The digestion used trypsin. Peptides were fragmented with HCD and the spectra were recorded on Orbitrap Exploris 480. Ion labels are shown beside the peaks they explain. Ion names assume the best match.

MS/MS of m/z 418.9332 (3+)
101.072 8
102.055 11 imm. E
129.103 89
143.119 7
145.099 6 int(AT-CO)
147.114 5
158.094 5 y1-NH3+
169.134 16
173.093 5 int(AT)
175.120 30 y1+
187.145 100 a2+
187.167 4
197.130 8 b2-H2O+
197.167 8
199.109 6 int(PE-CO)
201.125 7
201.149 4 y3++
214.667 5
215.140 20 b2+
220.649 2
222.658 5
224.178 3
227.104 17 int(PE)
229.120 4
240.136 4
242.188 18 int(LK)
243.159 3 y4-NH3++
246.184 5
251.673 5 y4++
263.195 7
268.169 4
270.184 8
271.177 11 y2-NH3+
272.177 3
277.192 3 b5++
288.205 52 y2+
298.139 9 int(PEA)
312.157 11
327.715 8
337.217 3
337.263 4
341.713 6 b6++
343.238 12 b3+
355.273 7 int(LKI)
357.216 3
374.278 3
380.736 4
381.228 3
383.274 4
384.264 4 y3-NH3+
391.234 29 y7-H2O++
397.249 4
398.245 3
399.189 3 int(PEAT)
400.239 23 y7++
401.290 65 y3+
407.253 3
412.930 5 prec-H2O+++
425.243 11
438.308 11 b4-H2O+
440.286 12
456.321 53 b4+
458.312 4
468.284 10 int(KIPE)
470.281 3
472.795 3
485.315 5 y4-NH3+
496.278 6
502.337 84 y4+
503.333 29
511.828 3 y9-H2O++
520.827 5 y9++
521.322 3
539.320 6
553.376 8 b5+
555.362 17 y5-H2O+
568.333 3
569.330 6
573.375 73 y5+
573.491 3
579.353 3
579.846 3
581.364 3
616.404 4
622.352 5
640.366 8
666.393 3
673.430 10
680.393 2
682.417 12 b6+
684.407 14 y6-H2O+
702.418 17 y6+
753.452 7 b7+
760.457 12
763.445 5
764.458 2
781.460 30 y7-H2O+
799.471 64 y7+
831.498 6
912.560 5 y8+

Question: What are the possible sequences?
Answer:
* TLKIPEATIIR: very strong, 99%

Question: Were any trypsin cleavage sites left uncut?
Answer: After K3; 1 in total.

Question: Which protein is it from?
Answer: Redox-sensing transcriptional repressor Rex (rex, A0A8S0WKK6), residues 32 to 42.

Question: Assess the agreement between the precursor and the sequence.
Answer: The error is +5.6 ppm, given a calculated m/z of 418.9309.